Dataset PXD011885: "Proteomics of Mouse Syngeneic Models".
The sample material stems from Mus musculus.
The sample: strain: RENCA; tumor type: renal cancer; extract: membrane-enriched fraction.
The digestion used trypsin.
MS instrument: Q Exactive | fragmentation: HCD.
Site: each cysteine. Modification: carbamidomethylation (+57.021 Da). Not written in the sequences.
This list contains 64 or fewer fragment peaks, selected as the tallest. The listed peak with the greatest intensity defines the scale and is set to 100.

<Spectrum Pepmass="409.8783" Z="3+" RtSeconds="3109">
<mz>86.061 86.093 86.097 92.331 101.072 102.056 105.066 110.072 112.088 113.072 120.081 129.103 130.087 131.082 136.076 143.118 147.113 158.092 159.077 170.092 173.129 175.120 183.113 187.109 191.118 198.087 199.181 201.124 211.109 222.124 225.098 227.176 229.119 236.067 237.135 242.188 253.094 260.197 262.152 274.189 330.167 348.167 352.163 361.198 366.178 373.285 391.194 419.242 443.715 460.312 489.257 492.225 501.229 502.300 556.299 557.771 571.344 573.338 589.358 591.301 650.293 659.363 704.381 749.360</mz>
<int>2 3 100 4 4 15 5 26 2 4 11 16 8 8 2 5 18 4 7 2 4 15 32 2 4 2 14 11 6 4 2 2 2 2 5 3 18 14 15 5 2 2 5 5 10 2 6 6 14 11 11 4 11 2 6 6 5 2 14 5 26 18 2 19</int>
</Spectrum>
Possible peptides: {"LLDHVCVESR": "secure, 99%"}
Calculated monoisotopic mass: 1226.6078 Da
Error: +4.3 ppm
Share of listed intensity explained: 55%
Bonds covered: 8 of 9
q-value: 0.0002
Protein's organism: Mus musculus
Measured neutral mass: 1226.613 Da
Residues whose order the peaks leave open: C6-V7
Marked peaks: immonium L/I = 86.097; immonium E = 102.056; immonium H = 110.072; immonium R-NH3 = 112.088; y1-NH3 = 158.092; y1 = 175.120; a2 = 199.181; int. LD-CO = 201.124; int. DH-CO = 225.098; b2 = 227.176; int. LD = 229.119; int. HV = 237.135; int. DH = 253.094; y2 = 262.152; int. DHV = 352.163; y6-H2O++ = 366.178; y3 = 391.194; y7++ = 443.715; y8-H2O++ = 492.225; y8++ = 501.229; y9++ = 557.771; y5 = 650.293; y6 = 749.360